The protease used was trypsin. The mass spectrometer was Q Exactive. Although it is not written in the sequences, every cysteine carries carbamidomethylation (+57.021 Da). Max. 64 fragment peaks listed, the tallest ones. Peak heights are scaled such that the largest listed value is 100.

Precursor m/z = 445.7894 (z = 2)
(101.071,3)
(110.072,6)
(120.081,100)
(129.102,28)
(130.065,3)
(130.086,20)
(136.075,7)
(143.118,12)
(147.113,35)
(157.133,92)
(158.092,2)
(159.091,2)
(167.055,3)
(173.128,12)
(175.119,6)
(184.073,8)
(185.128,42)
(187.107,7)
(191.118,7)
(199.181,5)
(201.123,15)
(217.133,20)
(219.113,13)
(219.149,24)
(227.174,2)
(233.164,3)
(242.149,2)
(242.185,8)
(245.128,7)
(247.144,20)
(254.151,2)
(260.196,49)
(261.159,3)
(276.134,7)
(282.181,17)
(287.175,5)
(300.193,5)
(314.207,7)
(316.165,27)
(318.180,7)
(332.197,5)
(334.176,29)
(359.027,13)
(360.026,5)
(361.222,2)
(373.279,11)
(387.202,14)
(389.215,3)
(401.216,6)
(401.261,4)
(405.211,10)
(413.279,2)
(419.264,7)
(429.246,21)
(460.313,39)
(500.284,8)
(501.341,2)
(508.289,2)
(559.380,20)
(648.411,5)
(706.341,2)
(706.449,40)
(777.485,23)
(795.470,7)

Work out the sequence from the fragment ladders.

In neutral form, the 2+ precursor at m/z 445.7894 has a mass of 889.564 Da.

y ladder from the C-terminus, baseline water + proton = 19.018:
y1 147.113: +128.095 = K
y2 260.196: +113.083 = L/I
y3 373.279: +113.083 = L/I
y4 460.313: +87.034 = S
y5 559.380: +99.067 = V
y6 706.449: +147.069 = F
y7 777.485: +71.036 = A
Delta mass, final y ion to intact peptide (MH+): 113.09 = L/I

Starting from a proton (1.007), the b series reads from the N-terminus:
b2 185.128: +184.121 = possibly A + L/I
b3 332.197: +147.069 = F

The sequence assigned to this spectrum is LAFVSILK, and its computed mass is 889.564 Da. Telling L from I takes more than these masses.

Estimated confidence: almost certain, 99%
Peak labels: {"120.08": "imm F", "157.13": "a2", "260.20": "y2", "185.13": "b2", "706.45": "y6", "460.31": "y4", "147.11": "y1", "334.18": "internal-FVS", "129.10": "y1-H2O", "316.17": "internal-FVS-H2O", "219.15": "internal-FV-CO", "777.49": "y7", "130.09": "y1-NH3", "247.14": "internal-FV", "559.38": "y5", "282.18": "internal-VSI-H2O", "201.12": "internal-SI", "219.11": "internal-AF", "173.13": "internal-SI-CO", "373.28": "y3", "405.21": "internal-AFVS", "242.19": "y2-H2O", "500.28": "b5-H2O", "191.12": "internal-AF-CO", "318.18": "internal-AFV", "187.11": "internal-VS", "314.21": "internal-SIL", "332.20": "b3", "199.18": "internal-IL-CO", "300.19": "internal-VSI", "227.17": "internal-IL"}